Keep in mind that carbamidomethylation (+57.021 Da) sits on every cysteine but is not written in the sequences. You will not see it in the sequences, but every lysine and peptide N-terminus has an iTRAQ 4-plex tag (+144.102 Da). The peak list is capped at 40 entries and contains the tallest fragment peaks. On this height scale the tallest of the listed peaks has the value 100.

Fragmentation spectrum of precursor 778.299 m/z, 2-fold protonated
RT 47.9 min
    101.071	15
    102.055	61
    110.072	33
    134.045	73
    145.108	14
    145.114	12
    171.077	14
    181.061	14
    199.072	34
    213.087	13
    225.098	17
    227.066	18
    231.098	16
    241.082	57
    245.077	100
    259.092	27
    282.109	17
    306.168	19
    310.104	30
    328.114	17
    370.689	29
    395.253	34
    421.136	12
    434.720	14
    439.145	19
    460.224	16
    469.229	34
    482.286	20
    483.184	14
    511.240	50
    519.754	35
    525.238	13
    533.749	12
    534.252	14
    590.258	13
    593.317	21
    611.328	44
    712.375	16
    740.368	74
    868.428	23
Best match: IHSEEQS(+79.97)EEED
Posterior probability: 99%
Mods: phosphorylation on S7 | Chemical formula: C56[13C]3H91N15[15N]O31P | Explained intensity: 69% | Cleavages seen: 6 of 10 | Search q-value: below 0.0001 | From protein: Zinc finger protein 37 (Zfp37, P17141) | Position in protein: 584-594 | Protein's organism: Mus musculus | Order not fixed by the main ion series: I1-H2, S7-E10
Fragment matches:
mz,ion
101.071,Q immonium
102.055,E immonium
110.072,H immonium
134.045,y1
145.108,intact tag
225.098,int HS
231.098,int EE-CO
241.082,int EE-H2O
245.077,y2-H2O
259.092,int EE
370.689,b5++
395.253,b2
434.720,b6++
469.229,b7-H3PO4++
482.286,b3
483.184,int HSEE
533.749,b8-H3PO4++
534.252,b8-H3PO4++ 13C
593.317,b4-H2O
611.328,b4
712.375,a5
740.368,b5
868.428,b6

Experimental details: In terms of species, the sample is from Mus musculus. Sample details: material: primary astrocytes; extract: singly phosphorylated peptides; fraction: 2. The proteins were cleaved with trypsin. Acquisition was done on Q Exactive.